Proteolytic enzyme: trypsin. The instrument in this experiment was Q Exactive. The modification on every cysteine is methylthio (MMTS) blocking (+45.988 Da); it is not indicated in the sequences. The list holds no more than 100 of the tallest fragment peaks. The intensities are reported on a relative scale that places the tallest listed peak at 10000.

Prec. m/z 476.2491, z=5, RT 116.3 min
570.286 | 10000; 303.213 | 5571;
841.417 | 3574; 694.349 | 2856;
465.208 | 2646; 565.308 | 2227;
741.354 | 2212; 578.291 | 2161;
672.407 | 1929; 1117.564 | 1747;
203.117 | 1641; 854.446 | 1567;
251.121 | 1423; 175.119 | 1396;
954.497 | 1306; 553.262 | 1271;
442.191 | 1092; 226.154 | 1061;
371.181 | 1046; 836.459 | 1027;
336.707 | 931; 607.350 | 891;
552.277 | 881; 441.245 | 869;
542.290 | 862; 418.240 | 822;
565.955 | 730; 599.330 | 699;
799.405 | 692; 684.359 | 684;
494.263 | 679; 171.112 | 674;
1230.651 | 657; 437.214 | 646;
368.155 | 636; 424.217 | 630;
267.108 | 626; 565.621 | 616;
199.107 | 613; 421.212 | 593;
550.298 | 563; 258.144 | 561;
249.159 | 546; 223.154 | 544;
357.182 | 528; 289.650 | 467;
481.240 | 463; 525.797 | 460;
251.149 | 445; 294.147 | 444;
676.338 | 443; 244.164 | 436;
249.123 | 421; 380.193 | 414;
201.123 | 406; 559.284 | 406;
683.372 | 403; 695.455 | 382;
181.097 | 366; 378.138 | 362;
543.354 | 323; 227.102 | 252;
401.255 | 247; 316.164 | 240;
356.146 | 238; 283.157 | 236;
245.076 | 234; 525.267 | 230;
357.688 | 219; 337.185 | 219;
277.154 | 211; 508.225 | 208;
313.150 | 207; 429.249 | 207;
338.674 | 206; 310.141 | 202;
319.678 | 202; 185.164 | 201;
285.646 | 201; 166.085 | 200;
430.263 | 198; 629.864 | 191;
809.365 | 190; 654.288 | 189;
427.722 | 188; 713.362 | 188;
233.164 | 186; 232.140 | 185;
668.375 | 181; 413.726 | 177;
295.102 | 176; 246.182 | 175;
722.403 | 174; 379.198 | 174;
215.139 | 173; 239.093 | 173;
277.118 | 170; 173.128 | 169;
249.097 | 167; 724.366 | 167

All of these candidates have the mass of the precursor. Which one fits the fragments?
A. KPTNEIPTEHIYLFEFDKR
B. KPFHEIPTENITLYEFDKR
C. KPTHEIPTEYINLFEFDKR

Best fit: A

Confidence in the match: 0.99
Fragment assignments:
175.119 → y1
303.213 → y2
418.240 → y3
565.308 → y4
283.157 → y4++
694.349 → y5
841.417 → y6
421.212 → y6++
954.497 → y7
1117.564 → y8
559.284 → y8++
1230.651 → y9
684.359 → y10++
799.405 → y12++
565.621 → y13+++
226.154 → b2
441.245 → b4
570.286 → b5
285.646 → b5++
683.372 → b6
676.338 → y5-H2O
338.674 → y5-H2O++
424.217 → b4-NH3
552.277 → b5-H2O
553.262 → b5-NH3
542.290 → a5
171.112 → int(PT-CO)
181.097 → int(PT-H2O)
199.107 → int(PT)
223.154 → int(HI-CO)
249.097 → int(EH-H2O)
249.123 → int(FE-CO)
249.159 → int(IY-CO)
251.149 → int(HI)
267.108 → int(EH)
277.118 → int(FE)
277.154 → int(IY)
313.150 → int(PTN)
368.155 → int(TEH)
380.193 → int(EHI)
442.191 → int(PTNE)
465.208 → int(PTEH)
481.240 → int(TEHI)
578.291 → int(PTEHI)
741.354 → int(PTEHIY)
565.955 → y13+++ isotope